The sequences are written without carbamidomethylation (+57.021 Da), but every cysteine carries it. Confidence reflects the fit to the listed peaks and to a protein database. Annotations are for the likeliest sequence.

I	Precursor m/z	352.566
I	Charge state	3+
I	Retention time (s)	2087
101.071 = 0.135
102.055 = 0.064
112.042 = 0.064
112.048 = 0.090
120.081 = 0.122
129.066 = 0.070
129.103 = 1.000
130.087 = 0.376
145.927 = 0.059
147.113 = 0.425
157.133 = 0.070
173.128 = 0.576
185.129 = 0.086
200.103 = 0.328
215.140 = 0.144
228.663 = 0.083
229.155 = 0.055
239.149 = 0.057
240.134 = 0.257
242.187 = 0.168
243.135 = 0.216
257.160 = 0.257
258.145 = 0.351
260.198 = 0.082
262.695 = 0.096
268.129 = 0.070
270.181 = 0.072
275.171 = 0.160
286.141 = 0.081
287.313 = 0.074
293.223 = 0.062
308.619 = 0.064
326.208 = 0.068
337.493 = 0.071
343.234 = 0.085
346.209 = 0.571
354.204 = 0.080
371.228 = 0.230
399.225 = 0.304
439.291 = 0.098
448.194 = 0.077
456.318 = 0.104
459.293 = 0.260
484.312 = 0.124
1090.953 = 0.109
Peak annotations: y1 at 147.11; y2 at 275.17; y3 at 346.21; y4 at 459.29; y6²⁺ at 343.23; b2 at 242.19; b3 at 371.23; b4 at 484.31; y1-H2O at 129.10; y1-NH3 at 130.09; y2-H2O at 257.16; y2-NH3 at 258.15; b3-NH3 at 354.20; a4 at 456.32; immonium Q at 101.07; immonium E at 102.06
Top hit: IKELLLAQK
P(correct): 0.99
PTMs: none
Monoisotopic mass: 1054.6750 Da
Matched intensity: 55%
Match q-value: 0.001
Source protein: Transport-associated protein (TPE_2365, S6A925)
Protein positions: 198-206
Precursor neutral mass: 1054.676 Da

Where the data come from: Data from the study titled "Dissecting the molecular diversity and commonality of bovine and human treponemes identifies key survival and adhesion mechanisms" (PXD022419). The sample: organism: Treponema pedis; material: cell pellet. The peptides result from digestion with trypsin. These spectra were measured on Q Exactive.